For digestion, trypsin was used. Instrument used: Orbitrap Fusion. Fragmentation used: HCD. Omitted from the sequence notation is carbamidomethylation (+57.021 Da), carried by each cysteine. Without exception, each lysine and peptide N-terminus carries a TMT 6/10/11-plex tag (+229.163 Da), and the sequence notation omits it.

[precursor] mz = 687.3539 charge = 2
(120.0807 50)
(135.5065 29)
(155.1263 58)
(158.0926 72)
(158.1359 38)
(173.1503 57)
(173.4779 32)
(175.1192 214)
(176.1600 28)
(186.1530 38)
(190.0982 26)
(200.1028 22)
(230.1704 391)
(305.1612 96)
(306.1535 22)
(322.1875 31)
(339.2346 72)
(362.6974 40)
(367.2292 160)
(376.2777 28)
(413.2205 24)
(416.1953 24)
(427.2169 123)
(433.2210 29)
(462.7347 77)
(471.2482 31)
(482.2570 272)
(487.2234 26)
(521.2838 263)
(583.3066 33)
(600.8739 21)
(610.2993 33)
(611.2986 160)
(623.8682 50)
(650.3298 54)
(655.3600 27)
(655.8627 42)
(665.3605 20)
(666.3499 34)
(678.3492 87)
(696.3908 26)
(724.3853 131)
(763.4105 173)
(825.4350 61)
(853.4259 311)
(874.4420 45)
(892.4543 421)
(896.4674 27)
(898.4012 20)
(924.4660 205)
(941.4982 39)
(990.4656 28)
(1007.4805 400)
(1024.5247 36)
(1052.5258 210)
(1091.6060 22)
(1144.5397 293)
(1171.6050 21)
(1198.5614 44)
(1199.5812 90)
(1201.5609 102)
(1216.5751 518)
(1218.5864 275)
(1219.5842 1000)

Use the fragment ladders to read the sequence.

With m/z 687.3539 and charge 2+, the precursor has a neutral mass of 1372.693 Da.

y series, reading in from the C-terminus, initial value water plus a proton (19.018):
y1 175.1192: +156.1014 = R
y2 322.1875: +147.0683 = F
y4 521.2838: +199.0963 = a gap consistent with A + Q
y5 650.3298: +129.0460 = E
y6 763.4105: +113.0807 = L/I
y7 892.4543: +129.0438 = E
y8 1007.4805: +115.0262 = D
Mass difference, last y ion to MH+: 366.22 = H with the terminal +229.16

b ions read from the N-terminal end; the starting point is a proton (1.007):
b1 367.2292: +366.2219 = H with the terminal +229.16
b2 482.2570: +115.0278 = D
b3 611.2986: +129.0416 = E
b4 724.3853: +113.0867 = L/I
b5 853.4259: +129.0406 = E
b6 924.4660: +71.0401 = A
b7 1052.5258: +128.0598 = Q
b8 1199.5812: +147.0554 = F
MH+ - H2O - last b ion: 156.11 = R

Record: peptide HDELEAQFR, matched; mass 1372.694 Da, calculated. Caveat: nothing in these steps tells L from I.

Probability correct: 0.99
Peak labels: 120.0807 imm. F; 158.0926 y1-NH3; 175.1192 y1; 200.1028 AQ internal; 230.1704 cleaved tag; 305.1612 y2-NH3; 322.1875 y2; 339.2346 a1; 362.6974 b4^2; 367.2292 b1; 427.2169 b5^2; 433.2210 y3-NH3; 462.7347 b6^2; 482.2570 b2; 521.2838 y4; 583.3066 a3; 611.2986 b3; 650.3298 y5; 678.3492 p-H2O^2; 696.3908 a4; 724.3853 b4; 763.4105 y6; 825.4350 a5; 853.4259 b5; 874.4420 y7-H2O; 892.4543 y7; 896.4674 a6; 924.4660 b6; 1007.4805 y8; 1024.5247 a7; 1052.5258 b7; 1199.5812 b8